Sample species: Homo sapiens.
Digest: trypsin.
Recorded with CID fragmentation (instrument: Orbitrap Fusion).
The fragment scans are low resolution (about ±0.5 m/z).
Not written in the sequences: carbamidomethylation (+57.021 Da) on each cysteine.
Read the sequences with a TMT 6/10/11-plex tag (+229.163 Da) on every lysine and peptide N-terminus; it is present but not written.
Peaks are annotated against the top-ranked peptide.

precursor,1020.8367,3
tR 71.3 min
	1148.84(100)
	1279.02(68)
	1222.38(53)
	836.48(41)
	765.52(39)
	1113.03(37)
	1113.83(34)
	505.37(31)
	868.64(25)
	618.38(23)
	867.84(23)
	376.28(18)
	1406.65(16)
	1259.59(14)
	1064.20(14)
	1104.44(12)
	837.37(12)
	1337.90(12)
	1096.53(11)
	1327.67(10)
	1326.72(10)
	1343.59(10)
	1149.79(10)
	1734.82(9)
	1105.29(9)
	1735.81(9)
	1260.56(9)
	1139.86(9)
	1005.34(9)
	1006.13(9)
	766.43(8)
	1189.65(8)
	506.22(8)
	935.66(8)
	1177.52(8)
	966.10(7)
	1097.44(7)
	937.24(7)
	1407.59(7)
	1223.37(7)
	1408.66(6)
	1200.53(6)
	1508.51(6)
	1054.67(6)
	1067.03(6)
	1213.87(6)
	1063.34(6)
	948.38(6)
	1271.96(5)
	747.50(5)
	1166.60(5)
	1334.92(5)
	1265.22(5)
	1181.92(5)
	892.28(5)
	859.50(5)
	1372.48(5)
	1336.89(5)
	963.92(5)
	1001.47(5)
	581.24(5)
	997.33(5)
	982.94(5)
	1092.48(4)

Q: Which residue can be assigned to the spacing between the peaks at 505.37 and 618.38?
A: A gap of 113.01 fits leucine or isoleucine (L/I), residue mass 113.08.

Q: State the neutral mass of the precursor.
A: 3059.488 Da, where the mass equals 3 times (m/z − 1.00728).

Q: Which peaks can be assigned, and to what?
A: 376.28: y1+ +K, 505.37: y2+ +E, 618.38: y3+ +I, 765.52: y4+ +F, 836.48: y5+ +A, 935.66: y6+ +V, 1166.60: y8+ +CA, 1326.72: y9+ +C, 982.94: y14++, 1096.53: b8+, 1259.59: b9+ +Y, 1406.65: b10+ +F, 1734.82: b13+ +TNL, 867.84: b13++, 1113.03: b17++, 1148.84: b18++ +A, 1222.38: b19++ +F, 1279.02: b20++ +I, 1343.59: b21++ +E, 747.50: y4-H2O+, 1054.67: b16-H2O++, 1104.44: b17-H2O++ or b17-NH3++, 506.22: y2+ 13C, 766.43: y4+ 13C, 837.37: y5+ 13C, 1097.44: b8+ 13C, 1260.56: b9+ 13C, 1327.67: y9+ 13C, 1407.59: b10+ 13C, 1735.81: b13+ 13C

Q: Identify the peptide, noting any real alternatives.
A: LMTGEDGYYFTNLCCAVAFIEK, secure, 99%